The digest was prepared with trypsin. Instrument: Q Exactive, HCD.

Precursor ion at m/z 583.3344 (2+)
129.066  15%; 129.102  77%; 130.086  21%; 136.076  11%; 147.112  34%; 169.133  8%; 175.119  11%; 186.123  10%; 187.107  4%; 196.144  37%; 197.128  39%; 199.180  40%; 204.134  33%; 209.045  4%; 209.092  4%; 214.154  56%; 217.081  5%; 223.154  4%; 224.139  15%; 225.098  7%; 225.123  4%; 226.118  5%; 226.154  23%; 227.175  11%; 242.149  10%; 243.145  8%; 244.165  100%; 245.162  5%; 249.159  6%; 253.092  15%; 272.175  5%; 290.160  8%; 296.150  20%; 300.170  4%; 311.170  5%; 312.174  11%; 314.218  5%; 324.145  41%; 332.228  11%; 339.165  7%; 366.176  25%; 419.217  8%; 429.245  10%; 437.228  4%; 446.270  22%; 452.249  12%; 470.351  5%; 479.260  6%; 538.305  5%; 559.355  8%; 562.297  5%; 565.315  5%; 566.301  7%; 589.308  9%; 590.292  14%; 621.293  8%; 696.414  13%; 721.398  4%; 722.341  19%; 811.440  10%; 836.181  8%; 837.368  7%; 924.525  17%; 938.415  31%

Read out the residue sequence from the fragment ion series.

The precursor ion at m/z 583.3344 carries charge 2+, so its neutral mass is 1164.654 Da.

y ions: C-terminus first, starting mass water plus a proton (19.018):
y1 147.112: +128.094 = K
y2 204.134: +57.022 = G
y3 332.228: +128.094 = K
y4 446.270: +114.042 = N
y5 559.355: +113.085 = L/I
y6 696.414: +137.059 = H
y7 811.440: +115.026 = D
y8 924.525: +113.085 = L/I
Delta mass, final y ion to intact peptide (MH+): 241.14 = a mass that would fit L/I + Q

The steps fix [241.14]LDHLNKGK, where a mass stands for residues that they leave open. L = Leu or Ile.

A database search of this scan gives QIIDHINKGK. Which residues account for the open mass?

QI weighs 241.143, for the gap of 241.14.
Whole peptide: calculated 1164.662 Da, measured 1164.654.

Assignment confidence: 0.99
Fragment ions:
y1-H2O	129.102
y1-NH3	130.086
y1	147.112
y2-H2O	186.123
y2-NH3	187.107
y2	204.134
a2	214.154
b2-H2O	224.139
b2-NH3	225.123
b2	242.149
y3-H2O	314.218
y3	332.228
int. IDH	366.176
y4-NH3	429.245
y4	446.270
b4-H2O	452.249
int. IIDH	479.260
y5	559.355
b5-H2O	589.308
b5-NH3	590.292
y6	696.414
y7	811.440
y8	924.525